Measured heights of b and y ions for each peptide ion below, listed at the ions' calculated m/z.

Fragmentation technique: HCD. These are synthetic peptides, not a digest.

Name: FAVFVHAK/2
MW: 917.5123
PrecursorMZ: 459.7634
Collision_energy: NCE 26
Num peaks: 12
147.113 40 y1
218.150 60 y2
219.113 759 b2
318.181 110 b3
350.711 210 y6^2
355.209 190 y3
386.229 70 y7^2
454.277 190 y4
465.250 20 b4
601.346 679 y5
700.414 999 y6
771.451 400 y7

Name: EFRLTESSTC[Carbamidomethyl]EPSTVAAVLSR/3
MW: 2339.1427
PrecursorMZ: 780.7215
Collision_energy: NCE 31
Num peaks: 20
175.119 100 y1
262.151 40 y2
375.235 130 y3
474.303 120 y4
500.793 200 y10^2
545.341 220 y5
616.378 549 y6
647.351 40 b5
715.446 250 y7
776.394 120 b6
816.494 160 y8
863.426 90 b7
903.526 220 y9
950.458 120 b8
1000.579 999 y10
1051.505 130 b9
1129.621 100 y11
1211.536 100 b10
1289.652 30 y12
1340.579 300 b11

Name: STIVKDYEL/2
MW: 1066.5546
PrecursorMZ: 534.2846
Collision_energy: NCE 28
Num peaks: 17
132.102 719 y1
189.087 609 b2
261.145 40 y2
302.171 210 b3
401.239 130 b4
424.208 10 y3
440.245 100 y7^2
468.737 30 b8^2
529.334 20 b5
539.235 20 y4
644.361 150 b6
667.330 619 y5
766.398 999 y6
807.425 240 b7
879.482 759 y7
936.467 450 b8
980.530 20 y8

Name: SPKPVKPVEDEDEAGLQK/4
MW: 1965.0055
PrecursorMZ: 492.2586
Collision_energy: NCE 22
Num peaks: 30
147.113 40 y1
194.631 10 y3^2
223.142 50 y4^2
258.661 150 y5^2
275.171 60 y2
313.187 30 b3
319.205 40 b6^2
323.182 20 y6^2
359.869 10 b10^3
380.695 20 y7^2
388.255 80 y3
402.884 40 b11^3
417.266 40 b8^2
441.226 60 b12^3
445.277 799 y4
481.787 50 b9^2
484.240 50 b13^3
486.575 40 y13^3
507.919 20 b14^3
509.308 30 b5
516.314 460 y5
526.926 10 b15^3
539.301 180 b10^2
603.822 320 b11^2
645.357 90 y6
661.335 909 b12^2
725.857 999 b13^2
760.384 40 y7
761.375 70 b14^2
789.886 90 b15^2

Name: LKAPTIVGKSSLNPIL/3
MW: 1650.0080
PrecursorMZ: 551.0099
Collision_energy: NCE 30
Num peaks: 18
132.102 60 y1
242.186 90 b2
245.186 20 y2
312.708 10 b6^2
313.223 50 b3
342.239 60 y3
362.242 20 b7^2
498.316 20 b10^2
511.324 40 b5
541.832 10 b11^2
598.374 130 b12^2
624.408 90 b6
655.396 999 b13^2
656.398 150 y6
703.922 30 b14^2
723.476 70 b7
760.464 10 b15^2
769.469 10 y15^2

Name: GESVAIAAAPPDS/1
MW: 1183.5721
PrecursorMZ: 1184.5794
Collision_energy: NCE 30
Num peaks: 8
318.130 120 y3
415.182 999 y4
444.209 30 b5
486.219 30 y5
557.293 10 b6
628.330 20 b7
699.367 50 b8
770.404 20 b9

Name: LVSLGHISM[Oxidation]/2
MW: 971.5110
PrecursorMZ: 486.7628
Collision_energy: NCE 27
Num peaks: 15
166.053 80 y1
213.160 490 b2
253.085 60 y2
300.192 70 b3
366.169 30 y3
380.687 50 y7^2
430.221 30 y8^2
503.228 50 y4
560.250 180 y5
607.356 30 b6
673.334 80 y6
720.440 10 b7
760.366 999 y7
807.472 10 b8
859.434 80 y8

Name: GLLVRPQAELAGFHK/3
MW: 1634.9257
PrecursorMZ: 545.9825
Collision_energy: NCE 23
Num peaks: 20
147.113 20 y1
171.113 170 b2
284.197 100 b3
336.695 30 y6^2
382.742 10 b7^2
383.265 10 b4
418.261 20 b8^2
482.782 50 b9^2
488.262 60 y4
549.291 40 y10^2
559.299 90 y5
574.843 20 b11^2
627.341 150 y11^2
672.383 60 y6
676.888 619 b13^2
733.417 999 y13^2
745.417 10 b14^2
801.425 20 y7
872.462 10 y8
964.557 40 b9

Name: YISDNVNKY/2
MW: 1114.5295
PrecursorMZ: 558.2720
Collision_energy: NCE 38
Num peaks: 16
182.081 180 y1
277.155 470 b2
310.176 999 y2
319.169 20 y5^2
364.187 60 b3
424.219 999 y3
479.214 30 b4
523.287 150 y4
593.257 40 b5
637.330 250 y5
692.325 20 b6
752.357 90 y6
806.368 20 b7
839.389 789 y7
934.463 20 b8
952.473 130 y8

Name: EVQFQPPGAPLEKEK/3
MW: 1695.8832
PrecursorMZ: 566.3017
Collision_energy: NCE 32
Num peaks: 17
147.113 30 y1
229.118 40 b2
357.177 50 b3
372.219 100 y6^2
404.250 30 y3
484.774 220 y9^2
504.245 20 b4
533.293 999 y4
597.330 10 y11^2
632.304 20 b5
646.377 40 y5
734.893 10 y13^2
743.430 220 y6
814.467 20 y7
871.488 90 y8
968.541 210 y9
1065.594 230 y10

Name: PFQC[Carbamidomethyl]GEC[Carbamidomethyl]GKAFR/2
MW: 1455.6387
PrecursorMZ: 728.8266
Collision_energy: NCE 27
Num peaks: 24
175.119 190 y1
245.128 500 b2
322.187 150 y2
373.187 579 b3
393.224 290 y3
521.319 30 y4
533.218 150 b4
542.737 100 y9^2
578.341 160 y5
590.239 30 b5
606.766 879 y10^2
680.300 949 y11^2
719.282 140 b6
738.372 390 y6
867.414 110 y7
879.312 30 b7
924.436 599 y8
936.334 30 b8
1064.429 120 b9
1084.466 999 y9
1135.466 70 b10
1212.525 569 y10
1282.534 90 b11
1359.593 150 y11

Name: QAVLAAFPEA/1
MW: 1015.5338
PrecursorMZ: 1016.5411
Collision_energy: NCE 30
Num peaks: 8
200.103 300 b2
299.171 629 b3
316.150 999 y3
412.255 270 b4
463.219 509 y4
483.293 310 b5
554.330 500 b6
701.398 170 b7